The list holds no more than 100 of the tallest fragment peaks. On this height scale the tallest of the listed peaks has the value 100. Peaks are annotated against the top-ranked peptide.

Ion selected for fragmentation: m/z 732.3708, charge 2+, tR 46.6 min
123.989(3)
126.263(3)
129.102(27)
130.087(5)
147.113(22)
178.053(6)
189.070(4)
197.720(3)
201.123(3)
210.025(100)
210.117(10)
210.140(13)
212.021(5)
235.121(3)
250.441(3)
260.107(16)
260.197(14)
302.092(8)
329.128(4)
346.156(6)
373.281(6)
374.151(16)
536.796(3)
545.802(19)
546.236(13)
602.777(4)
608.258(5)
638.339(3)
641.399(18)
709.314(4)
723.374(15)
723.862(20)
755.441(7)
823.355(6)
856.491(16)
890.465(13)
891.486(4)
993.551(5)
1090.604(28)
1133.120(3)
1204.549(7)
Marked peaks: y1-H2O (129.102), y1-NH3 (130.087), y1 (147.113), b2 (189.070), internal PH (235.121), b3 (260.107), y2 (260.197), b7-H2O²⁺ (346.156), y3 (373.281), b4 (374.151), y10-H2O²⁺ (536.796), y10²⁺ (545.802), b11²⁺ (546.236), b12²⁺ (602.777), b6 (608.258), y12²⁺ (638.339), y6 (641.399), b7 (709.314), precursor-H2O²⁺ (723.374), precursor-NH3²⁺ (723.862), y7 (755.441), b8 (823.355), y8 (856.491), y9 (993.551), y10 (1090.604), b12 (1204.549)
Proposed sequence: MGANPHTNPGNLIK (secure, 99%)
Calculated mass: 1462.7351 Da
Error: -5.5 ppm
Explained intensity: 62%
Taxon: Liquorilactobacillus hordei
Measured neutral mass: 1462.727 Da
Order not shown by the fragments: M1-G2, P9-N11

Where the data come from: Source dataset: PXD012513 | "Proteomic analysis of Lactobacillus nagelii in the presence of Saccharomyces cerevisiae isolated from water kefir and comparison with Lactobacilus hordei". The sample: organism: Liquorilactobacillus hordei; strain: TMW 1.1822; material: whole culture cells; treatment: none (single culture); time: 10 hour; medium: water kefir medium. Enzymatic digestion was performed using trypsin. Fragmentation: HCD; instrument: Q Exactive HF.